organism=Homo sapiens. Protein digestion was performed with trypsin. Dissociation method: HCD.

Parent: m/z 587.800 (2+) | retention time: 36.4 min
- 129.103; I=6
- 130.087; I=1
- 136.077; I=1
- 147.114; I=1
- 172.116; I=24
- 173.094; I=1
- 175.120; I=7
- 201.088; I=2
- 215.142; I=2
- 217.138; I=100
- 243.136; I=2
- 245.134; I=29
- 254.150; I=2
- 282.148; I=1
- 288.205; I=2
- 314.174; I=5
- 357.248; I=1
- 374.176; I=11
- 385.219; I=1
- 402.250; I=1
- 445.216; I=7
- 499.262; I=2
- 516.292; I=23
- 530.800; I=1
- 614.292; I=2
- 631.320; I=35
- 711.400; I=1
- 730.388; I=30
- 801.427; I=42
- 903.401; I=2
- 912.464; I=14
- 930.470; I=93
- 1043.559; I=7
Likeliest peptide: MIEAVDNNLR - confident
Monoisotopic mass: 1173.5812 Da
Backbone bonds with an ion: 9 of 9
Species: Homo sapiens
Residues whose order the peaks leave open: none
What each peak is: 173.094 is int EA-CO; 175.120 is y1; 201.088 is int EA; 215.142 is int IE-CO; 217.138 is a2; 243.136 is int IE; 245.134 is b2; 288.205 is y2; 314.174 is int IEA; 374.176 is b3; 385.219 is y3-NH3; 402.250 is y3; 445.216 is b4; 499.262 is y4-NH3; 516.292 is y4; 614.292 is y5-NH3; 631.320 is y5; 730.388 is y6; 801.427 is y7; 912.464 is y8-H2O; 930.470 is y8; 1043.559 is y9